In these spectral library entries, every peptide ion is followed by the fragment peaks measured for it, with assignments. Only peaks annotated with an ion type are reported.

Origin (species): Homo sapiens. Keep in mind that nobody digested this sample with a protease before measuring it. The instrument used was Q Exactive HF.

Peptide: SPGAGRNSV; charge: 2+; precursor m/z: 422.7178
[
60.05 [0.113] [a1];
70.07 [1.000] [imm. P];
118.09 [0.045] [y1];
155.08 [0.098] [PG internal];
157.10 [0.458] [a2];
185.09 [0.186] [b2];
224.10 [0.043] [b3-H2O];
242.11 [0.092] [b3];
532.28 [0.119] [y5];
603.32 [0.079] [y6];
660.34 [0.424] [y7];
757.40 [0.487] [y8]
]
Est. probability: 98%

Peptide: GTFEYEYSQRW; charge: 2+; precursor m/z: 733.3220
[
120.08 [0.894] [imm. F];
136.08 [0.234] [imm. Y];
205.10 [0.099] [y1];
249.12 [0.110] [TF internal];
277.12 [0.307] [FE internal];
288.13 [0.259] [b3-H2O];
417.18 [0.070] [b4-H2O];
435.19 [0.078] [b4];
440.18 [0.059] [FEY internal];
576.29 [0.319] [y4];
739.35 [0.572] [y5];
868.40 [0.423] [y6];
1031.46 [1.000] [y7];
1142.48 [0.064] [y8-H2O];
1160.50 [0.296] [y8];
1261.55 [0.059] [b10];
1307.57 [0.093] [y9]
]
Est. probability: 99%